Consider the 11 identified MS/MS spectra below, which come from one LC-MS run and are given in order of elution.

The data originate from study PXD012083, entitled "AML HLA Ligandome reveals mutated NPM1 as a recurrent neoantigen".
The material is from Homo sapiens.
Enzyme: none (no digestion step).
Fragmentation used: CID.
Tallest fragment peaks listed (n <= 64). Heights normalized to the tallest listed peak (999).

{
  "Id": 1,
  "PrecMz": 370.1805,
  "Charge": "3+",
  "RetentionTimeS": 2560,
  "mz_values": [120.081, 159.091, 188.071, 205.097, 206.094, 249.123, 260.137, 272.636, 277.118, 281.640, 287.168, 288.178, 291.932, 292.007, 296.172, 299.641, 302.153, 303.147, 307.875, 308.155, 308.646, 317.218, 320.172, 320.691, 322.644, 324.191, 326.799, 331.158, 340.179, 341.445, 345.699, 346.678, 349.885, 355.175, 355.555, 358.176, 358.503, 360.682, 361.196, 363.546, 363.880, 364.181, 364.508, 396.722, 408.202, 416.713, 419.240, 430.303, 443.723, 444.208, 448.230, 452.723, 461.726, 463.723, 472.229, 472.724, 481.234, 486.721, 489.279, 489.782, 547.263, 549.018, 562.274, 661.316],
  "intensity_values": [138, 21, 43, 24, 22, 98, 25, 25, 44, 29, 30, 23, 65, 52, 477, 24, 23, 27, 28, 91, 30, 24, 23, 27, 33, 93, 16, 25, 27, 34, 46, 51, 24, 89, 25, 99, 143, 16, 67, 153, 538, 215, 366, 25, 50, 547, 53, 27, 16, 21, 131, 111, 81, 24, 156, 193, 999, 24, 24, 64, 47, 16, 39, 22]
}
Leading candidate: FERGGNSRW (99%)
Mods: none | Backbone bonds with an ion: 6 of 8
Peaks accounted for: 120.081 [immonium F] | 159.091 [immonium W] | 205.097 [y1] | 249.123 [a2] | 272.636 [y4-H2O(2+)] | 277.118 [b2] | 281.640 [y4(2+)] | 322.644 [b6-NH3(2+)] | 331.158 [b6(2+)] | 361.196 [y2] | 364.181 [precursor-H2O(3+)] | 364.508 [precursor-NH3(3+)] | 408.202 [y7-NH3(2+)] | 416.713 [y7(2+)] | 443.723 [b8-H2O(2+)] | 444.208 [b8-NH3(2+)] | 448.230 [y3] | 452.723 [b8(2+)] | 472.229 [b4-H2O] | 472.724 [y8-NH3(2+)] | 481.234 [y8(2+)] | 547.263 [b5] | 562.274 [y4]

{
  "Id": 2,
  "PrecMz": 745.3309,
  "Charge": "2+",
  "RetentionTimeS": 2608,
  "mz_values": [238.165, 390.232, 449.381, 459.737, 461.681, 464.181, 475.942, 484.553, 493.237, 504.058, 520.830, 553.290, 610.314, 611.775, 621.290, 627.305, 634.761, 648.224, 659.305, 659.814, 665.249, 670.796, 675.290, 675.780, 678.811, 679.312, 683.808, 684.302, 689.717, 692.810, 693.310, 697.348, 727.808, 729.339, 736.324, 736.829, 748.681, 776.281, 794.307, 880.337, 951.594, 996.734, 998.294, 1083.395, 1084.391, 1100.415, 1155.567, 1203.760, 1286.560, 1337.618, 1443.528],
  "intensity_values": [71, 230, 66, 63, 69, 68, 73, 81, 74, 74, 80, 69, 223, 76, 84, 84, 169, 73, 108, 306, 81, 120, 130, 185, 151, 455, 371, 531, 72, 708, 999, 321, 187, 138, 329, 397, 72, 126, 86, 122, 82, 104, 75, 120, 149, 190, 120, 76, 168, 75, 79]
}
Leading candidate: GDYSNQQSGYGKVS (99%)
Mods: none | Backbone bonds with an ion: 7 of 13
Peaks accounted for: 390.232 [y4] | 553.290 [y5] | 610.314 [y6] | 634.761 [b12-NH3(2+)] | 648.224 [b6-NH3] | 659.305 [y12(2+)] | 665.249 [b6] | 683.808 [b13-H2O(2+)] | 684.302 [b13-NH3(2+)] | 692.810 [b13(2+)] | 693.310 [b13(2+) isotope] | 697.348 [y7] | 736.324 [precursor-H2O(2+)] | 736.829 [precursor-H2O(2+) isotope] | 776.281 [b7-NH3] | 880.337 [b8] | 1083.395 [b10-NH3] | 1084.391 [b10-NH3 isotope] | 1100.415 [b10]

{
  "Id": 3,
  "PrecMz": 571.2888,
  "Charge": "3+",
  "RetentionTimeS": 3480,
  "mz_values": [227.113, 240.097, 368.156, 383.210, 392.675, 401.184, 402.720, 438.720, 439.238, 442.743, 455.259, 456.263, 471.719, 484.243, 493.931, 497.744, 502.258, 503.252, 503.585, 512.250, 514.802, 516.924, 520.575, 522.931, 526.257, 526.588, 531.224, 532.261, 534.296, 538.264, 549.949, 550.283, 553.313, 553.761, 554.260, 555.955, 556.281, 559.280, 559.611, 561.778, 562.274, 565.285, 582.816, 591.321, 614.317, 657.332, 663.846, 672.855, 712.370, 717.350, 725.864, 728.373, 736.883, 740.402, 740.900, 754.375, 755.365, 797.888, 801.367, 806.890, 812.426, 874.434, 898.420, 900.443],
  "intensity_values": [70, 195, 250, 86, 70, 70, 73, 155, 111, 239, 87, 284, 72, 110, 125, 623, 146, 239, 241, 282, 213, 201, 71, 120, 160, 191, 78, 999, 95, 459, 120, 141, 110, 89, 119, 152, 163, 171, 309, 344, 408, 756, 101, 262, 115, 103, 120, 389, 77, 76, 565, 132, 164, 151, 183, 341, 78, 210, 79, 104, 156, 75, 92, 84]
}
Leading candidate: (pyro)-QQQYNRVGKVEHGSV (99%)
Mods: cyclisation to pyroglutamate on the N-terminus | Backbone bonds with an ion: 10 of 14
Peaks accounted for: 240.097 [b2] | 368.156 [b3] | 392.675 [b6-NH3(2+)] | 401.184 [b6(2+)] | 531.224 [b4] | 534.296 [y10(2+)] | 562.274 [internal QYNR] | 565.285 [precursor-H2O(3+)] | 582.816 [y11-NH3(2+)] | 591.321 [y11(2+)] | 657.332 [b11(2+)] | 663.846 [y12-H2O(2+)] | 672.855 [y12(2+)] | 717.350 [b12-NH3(2+)] | 725.864 [b12(2+)] | 728.373 [y13-NH3(2+)] | 736.883 [y13(2+)] | 754.375 [b13(2+)] | 797.888 [b14(2+)] | 801.367 [b6] | 812.426 [y8] | 900.443 [b7]

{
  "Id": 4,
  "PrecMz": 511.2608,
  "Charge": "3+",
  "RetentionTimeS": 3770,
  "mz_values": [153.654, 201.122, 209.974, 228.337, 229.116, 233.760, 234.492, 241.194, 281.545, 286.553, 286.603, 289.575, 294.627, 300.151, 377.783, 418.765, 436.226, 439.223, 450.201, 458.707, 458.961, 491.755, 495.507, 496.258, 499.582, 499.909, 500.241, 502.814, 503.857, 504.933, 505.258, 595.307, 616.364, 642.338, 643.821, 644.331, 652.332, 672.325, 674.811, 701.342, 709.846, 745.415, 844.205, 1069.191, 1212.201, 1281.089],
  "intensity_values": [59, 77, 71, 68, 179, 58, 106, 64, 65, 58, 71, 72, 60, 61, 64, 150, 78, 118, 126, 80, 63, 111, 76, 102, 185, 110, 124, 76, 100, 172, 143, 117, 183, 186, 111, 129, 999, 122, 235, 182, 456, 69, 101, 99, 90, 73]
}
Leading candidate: LDNSRSNEGKLEGL (90%)
Mods: none | Backbone bonds with an ion: 6 of 13
Peaks accounted for: 201.122 [a2] | 229.116 [b2] | 300.151 [y3-H2O] | 450.201 [b8-NH3(2+)] | 458.707 [b8(2+)] | 505.258 [precursor-H2O(3+)] | 595.307 [y11(2+)] | 616.364 [y6] | 643.821 [y12-NH3(2+)] | 652.332 [y12(2+)] | 672.325 [b12(2+)] | 701.342 [y13-NH3(2+)] | 709.846 [y13(2+)] | 745.415 [y7]

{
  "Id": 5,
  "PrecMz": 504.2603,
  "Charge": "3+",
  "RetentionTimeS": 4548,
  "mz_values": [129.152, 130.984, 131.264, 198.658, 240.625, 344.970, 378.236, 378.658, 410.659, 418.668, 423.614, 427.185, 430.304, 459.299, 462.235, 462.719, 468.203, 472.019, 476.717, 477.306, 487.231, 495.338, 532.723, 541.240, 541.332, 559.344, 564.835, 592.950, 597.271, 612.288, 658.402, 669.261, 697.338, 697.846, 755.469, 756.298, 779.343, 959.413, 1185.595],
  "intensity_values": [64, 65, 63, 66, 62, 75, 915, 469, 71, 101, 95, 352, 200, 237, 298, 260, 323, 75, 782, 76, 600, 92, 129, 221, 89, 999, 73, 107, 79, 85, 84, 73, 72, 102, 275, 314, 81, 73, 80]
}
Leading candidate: NFHQNDPVEIKAV (90%)
Mods: none | Backbone bonds with an ion: 5 of 12
Peaks accounted for: 378.236 [y7(2+)] | 378.658 [b6(2+)] | 418.668 [b7-NH3(2+)] | 427.185 [b7(2+)] | 430.304 [y4] | 468.203 [b8-NH3(2+)] | 476.717 [b8(2+)] | 532.723 [b9-NH3(2+)] | 541.240 [b9(2+)] | 541.332 [y5-H2O] | 559.344 [y5] | 658.402 [y6] | 697.338 [b12(2+)] | 697.846 [b12(2+) isotope] | 755.469 [y7] | 756.298 [b6]

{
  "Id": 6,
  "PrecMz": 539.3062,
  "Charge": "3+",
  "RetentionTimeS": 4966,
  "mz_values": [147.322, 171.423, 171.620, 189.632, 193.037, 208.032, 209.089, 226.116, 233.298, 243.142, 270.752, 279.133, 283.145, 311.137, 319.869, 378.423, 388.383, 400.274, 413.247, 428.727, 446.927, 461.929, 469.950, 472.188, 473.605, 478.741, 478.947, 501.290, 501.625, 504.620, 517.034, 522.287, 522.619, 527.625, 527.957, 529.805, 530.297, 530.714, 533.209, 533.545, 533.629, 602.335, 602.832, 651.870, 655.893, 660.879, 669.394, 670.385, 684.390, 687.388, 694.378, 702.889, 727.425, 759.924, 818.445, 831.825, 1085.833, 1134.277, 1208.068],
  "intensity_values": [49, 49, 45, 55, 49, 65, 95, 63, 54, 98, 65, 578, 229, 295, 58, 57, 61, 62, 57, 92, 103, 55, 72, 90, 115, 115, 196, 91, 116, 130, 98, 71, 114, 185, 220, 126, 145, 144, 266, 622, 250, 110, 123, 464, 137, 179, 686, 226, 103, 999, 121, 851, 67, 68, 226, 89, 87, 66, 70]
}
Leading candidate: NKAVWAKGIRNVPY (90%)
Mods: none | Backbone bonds with an ion: 6 of 13
Peaks accounted for: 226.116 [b2-NH3] | 243.142 [b2] | 279.133 [y2] | 413.247 [b4] | 501.290 [y13(3+)] | 501.625 [y13(3+) isotope] | 533.629 [precursor-NH3(3+)] | 602.335 [y10(2+)] | 602.832 [y10(2+) isotope] | 651.870 [y11(2+)] | 660.879 [b12-NH3(2+)] | 669.394 [b12(2+)] | 687.388 [y12(2+)] | 818.445 [y7]

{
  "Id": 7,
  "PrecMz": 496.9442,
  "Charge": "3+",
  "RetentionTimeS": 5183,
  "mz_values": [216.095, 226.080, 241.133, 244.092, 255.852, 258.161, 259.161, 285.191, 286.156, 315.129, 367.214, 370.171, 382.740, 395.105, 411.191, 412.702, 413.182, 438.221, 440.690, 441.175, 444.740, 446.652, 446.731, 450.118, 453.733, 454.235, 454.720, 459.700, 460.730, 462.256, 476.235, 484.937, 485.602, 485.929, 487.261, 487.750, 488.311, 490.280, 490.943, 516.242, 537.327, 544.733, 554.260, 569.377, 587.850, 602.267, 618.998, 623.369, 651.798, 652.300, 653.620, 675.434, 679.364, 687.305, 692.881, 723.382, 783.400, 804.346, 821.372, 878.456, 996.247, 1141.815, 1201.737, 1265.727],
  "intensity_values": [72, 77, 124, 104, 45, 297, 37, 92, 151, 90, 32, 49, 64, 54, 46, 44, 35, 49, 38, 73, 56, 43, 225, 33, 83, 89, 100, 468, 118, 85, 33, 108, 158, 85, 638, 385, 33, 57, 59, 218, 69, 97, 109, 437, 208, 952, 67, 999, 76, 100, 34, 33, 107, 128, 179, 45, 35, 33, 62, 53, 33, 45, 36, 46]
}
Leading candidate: NEATGGKYVPRAIL (90%)
Mods: none | Backbone bonds with an ion: 6 of 13
Peaks accounted for: 216.095 [a2] | 226.080 [b2-H2O] | 244.092 [b2] | 285.191 [y5(2+)] | 315.129 [b3] | 411.191 [b8(2+)] | 460.730 [b9(2+)] | 490.943 [precursor-H2O(3+)] | 537.327 [y10(2+)] | 569.377 [y5] | 587.850 [y11(2+)] | 623.369 [y12(2+)] | 679.364 [b13(2+)] | 804.346 [b8-NH3] | 821.372 [b8]

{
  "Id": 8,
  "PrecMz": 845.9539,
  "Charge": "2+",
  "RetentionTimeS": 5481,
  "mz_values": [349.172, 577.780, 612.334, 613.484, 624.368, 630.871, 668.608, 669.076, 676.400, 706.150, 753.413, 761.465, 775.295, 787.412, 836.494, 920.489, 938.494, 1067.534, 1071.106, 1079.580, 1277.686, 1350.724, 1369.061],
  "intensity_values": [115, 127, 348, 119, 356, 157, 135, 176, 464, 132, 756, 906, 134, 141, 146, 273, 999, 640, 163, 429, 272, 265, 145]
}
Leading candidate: VLQPSVEPTQPTPQAV (90%)
Mods: none | Backbone bonds with an ion: 4 of 15
Peaks accounted for: 612.334 [y6] | 624.368 [b6] | 753.413 [b7] | 920.489 [y9-H2O] | 938.494 [y9] | 1067.534 [y10] | 1079.580 [b10] | 1277.686 [b12]

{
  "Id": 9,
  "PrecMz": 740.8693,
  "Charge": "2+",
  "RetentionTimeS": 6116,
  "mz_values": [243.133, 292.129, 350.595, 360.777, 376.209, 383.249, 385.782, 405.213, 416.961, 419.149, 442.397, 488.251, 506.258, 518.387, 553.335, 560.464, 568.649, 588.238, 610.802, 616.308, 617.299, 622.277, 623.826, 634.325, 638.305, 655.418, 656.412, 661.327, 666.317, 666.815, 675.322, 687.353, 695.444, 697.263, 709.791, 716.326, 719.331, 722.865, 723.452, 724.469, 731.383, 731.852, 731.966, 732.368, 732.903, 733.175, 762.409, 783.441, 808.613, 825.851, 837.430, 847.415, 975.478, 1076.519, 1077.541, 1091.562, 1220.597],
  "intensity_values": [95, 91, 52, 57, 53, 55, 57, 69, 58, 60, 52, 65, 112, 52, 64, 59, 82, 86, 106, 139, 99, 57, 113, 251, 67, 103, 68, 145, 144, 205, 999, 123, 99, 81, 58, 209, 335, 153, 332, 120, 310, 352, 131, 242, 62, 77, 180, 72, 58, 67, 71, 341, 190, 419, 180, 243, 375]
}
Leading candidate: AYGLTQKPTMEEI (99%)
Mods: none | Backbone bonds with an ion: 10 of 12
Peaks accounted for: 243.133 [y2-H2O] | 292.129 [b3] | 405.213 [b4] | 488.251 [y8(2+)] | 506.258 [b5] | 610.802 [b11(2+)] | 616.308 [b6-H2O] | 617.299 [b6-NH3] | 622.277 [y5] | 623.826 [y11(2+)] | 634.325 [b6] | 666.317 [b12-H2O(2+)] | 666.815 [b12-NH3(2+)] | 675.322 [b12(2+)] | 719.331 [y6] | 731.852 [precursor-H2O(2+)] | 732.368 [precursor-NH3(2+)] | 762.409 [b7] | 847.415 [y7] | 975.478 [y8] | 1076.519 [y9] | 1091.562 [b10] | 1220.597 [b11]

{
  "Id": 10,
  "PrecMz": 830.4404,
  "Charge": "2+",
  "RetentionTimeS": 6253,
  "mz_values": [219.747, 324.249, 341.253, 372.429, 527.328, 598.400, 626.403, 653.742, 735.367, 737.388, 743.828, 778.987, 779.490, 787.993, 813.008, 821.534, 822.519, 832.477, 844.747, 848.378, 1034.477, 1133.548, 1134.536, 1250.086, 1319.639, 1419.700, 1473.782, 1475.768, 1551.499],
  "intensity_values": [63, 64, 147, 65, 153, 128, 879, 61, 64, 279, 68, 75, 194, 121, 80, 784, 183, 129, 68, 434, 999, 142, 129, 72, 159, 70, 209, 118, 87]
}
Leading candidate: KLVWVPSDKSGFEPA (90%)
Mods: none | Backbone bonds with an ion: 5 of 14
Peaks accounted for: 341.253 [b3] | 527.328 [b4] | 626.403 [b5] | 735.367 [y7] | 737.388 [b13(2+)] | 1034.477 [y10] | 1133.548 [y11] | 1319.639 [y12] | 1473.782 [b13]

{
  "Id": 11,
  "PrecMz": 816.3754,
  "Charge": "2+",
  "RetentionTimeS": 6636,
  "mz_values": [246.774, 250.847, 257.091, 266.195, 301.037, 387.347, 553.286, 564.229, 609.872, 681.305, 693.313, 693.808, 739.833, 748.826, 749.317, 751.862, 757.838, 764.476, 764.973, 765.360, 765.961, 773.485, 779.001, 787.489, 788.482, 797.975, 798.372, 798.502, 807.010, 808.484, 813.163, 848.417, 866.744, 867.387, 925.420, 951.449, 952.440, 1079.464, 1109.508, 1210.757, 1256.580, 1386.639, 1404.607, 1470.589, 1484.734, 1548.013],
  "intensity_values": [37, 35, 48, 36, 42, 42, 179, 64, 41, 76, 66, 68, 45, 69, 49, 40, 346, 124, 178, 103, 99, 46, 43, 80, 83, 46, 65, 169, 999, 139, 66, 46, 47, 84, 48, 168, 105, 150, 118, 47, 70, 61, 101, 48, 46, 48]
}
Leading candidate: ARPNNPDWGTFEEV (99%)
Mods: none | Backbone bonds with an ion: 8 of 13
Peaks accounted for: 553.286 [b5] | 681.305 [y6] | 693.313 [b12(2+)] | 748.826 [b13-H2O(2+)] | 749.317 [b13-NH3(2+)] | 757.838 [b13(2+)] | 765.360 [b7] | 867.387 [y7] | 951.449 [b8] | 1079.464 [y9] | 1109.508 [b10] | 1256.580 [b11] | 1404.607 [y12]